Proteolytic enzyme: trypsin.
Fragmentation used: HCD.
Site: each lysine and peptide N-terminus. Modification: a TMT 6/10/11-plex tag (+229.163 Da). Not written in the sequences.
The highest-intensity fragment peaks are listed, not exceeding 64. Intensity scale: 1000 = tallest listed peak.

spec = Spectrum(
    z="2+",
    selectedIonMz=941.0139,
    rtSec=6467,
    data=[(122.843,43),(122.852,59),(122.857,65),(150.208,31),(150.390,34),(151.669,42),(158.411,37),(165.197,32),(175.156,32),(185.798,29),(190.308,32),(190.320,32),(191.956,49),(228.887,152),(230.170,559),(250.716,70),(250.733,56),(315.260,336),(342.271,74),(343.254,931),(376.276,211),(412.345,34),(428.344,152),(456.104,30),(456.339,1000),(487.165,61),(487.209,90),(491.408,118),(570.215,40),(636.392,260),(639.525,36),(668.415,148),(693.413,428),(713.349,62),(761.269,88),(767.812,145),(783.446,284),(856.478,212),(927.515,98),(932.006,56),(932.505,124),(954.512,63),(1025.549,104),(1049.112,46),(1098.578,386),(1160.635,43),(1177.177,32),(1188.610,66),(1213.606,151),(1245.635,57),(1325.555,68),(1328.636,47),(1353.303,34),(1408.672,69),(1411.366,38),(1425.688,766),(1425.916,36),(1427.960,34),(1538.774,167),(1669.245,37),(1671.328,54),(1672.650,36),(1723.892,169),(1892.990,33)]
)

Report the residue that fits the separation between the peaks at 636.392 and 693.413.
That is a gap of 57.021, so it matches glycine (G) (residue mass 57.021).

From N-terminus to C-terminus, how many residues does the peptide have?
13 residues long.

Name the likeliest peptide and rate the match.
IIPDDGNAYGPYK
Confidence: near certain
Next best: none

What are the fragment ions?
456.339,b(2)
343.254,b(1)
1425.688,y(11)
230.170,whole tag
693.413,y(4)
1098.578,y(8)
315.260,a(1)
783.446,b(5)
636.392,y(3)
856.478,y(5)
376.276,y(1)
1538.774,y(12)
428.344,a(2)
1213.606,y(9)
668.415,b(4)
932.505,precursor-NH3^2
1025.549,b(8)
927.515,y(6)
1408.672,y(11)-NH3
1188.610,b(9)
954.512,b(7)
713.349,y(11)^2
1245.635,b(10)
932.006,precursor-H2O^2
1328.636,y(10)
570.215,internal PDDGNA

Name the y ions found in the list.
y1, y3, y4, y5, y6, y8, y9, y10, y11 and y12.

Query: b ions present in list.
b1, b2, b4, b5, b7, b8, b9 and b10.